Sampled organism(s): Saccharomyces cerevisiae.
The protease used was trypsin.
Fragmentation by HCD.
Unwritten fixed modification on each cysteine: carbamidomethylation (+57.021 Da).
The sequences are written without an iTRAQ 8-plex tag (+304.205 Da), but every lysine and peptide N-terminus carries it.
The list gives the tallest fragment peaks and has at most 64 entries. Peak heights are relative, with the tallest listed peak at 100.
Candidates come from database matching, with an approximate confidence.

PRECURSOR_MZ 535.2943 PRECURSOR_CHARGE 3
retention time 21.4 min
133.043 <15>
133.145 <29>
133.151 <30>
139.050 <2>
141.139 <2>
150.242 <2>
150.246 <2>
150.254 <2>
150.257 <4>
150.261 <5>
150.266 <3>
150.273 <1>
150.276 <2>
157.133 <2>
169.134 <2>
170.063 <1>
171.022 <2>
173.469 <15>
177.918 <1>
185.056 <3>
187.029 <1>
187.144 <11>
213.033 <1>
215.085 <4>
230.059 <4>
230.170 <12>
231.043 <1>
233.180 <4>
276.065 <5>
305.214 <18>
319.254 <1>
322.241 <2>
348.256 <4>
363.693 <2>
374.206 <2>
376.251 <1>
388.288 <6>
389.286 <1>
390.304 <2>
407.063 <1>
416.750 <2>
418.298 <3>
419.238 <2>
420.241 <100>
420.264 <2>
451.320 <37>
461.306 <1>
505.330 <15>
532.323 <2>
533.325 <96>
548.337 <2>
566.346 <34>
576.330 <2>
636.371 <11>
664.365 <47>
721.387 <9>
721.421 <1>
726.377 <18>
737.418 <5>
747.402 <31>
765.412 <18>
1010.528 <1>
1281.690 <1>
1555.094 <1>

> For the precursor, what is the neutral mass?
Taking the proton mass 1.00728 off the m/z and then multiplying by 3 gives 1602.861 Da.

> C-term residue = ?
Lysine, i.e. K.

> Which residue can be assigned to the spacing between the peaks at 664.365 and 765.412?
A gap of 101.047 fits threonine (T), residue mass 101.048.

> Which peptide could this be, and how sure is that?
DLMTLCDK
Posterior probability: 99%

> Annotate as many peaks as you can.
133.043: immonium C(cam) | 276.065: CD internal | 305.214: tag ion | 363.693: y3 2+ | 420.241: b1 | 451.320: y1 | 505.330: a2 | 533.325: b2 | 548.337: y2-H2O | 566.346: y2 | 636.371: a3 | 664.365: b3 | 726.377: y3 | 737.418: a4 | 747.402: b4-H2O | 765.412: b4

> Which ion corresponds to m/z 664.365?
m/z 664.365 is labelled b3, which refers to the first 3 residues (DLM), charge 1+.

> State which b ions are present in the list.
b1, b2, b3 and b4.